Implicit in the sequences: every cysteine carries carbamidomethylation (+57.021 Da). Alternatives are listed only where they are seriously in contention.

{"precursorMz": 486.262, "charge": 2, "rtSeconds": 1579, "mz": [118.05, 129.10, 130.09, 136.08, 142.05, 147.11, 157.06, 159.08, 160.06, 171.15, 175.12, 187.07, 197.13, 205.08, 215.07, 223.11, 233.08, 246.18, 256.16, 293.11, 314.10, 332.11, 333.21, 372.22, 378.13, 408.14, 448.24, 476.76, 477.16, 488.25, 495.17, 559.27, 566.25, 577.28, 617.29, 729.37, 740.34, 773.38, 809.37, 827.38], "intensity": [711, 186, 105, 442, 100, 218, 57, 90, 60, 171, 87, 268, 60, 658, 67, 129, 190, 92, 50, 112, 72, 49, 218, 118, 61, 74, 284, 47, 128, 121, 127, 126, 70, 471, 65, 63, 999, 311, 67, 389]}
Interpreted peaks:
y1+	175.12
y4+	488.25
y5+	617.29
y7+	773.38
b3+	256.16
a2+	171.15
Candidates: {"VVGVEPSER": 0.90}
PTMs: none
Chemical formula: C41H70N12O15
Calculated monoisotopic mass: 970.5084 Da
Bonds covered: 5 of 8
Protein's organism: Arabidopsis thaliana
Observed mass: 970.509 Da
Residues whose order the peaks leave open: P6-E8

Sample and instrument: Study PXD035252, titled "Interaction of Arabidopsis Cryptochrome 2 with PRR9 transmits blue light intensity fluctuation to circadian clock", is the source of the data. The origin of the sample is Arabidopsis thaliana. Conditions of this sample: genotype: PRR9:PRR9-GFP transgenic; material: seedlings; treatment: blue light 40 µmol m-2 s-1; time: 5 h blue light from ZT0 (ZT5); medium: MS medium with 3% sucrose; extract: GFP-Trap immunoprecipitation of PRR9-GFP, on-bead trypsin digest. Digestion protease: trypsin. The measurements used Orbitrap Fusion Lumos as the mass spectrometer and HCD for fragmentation.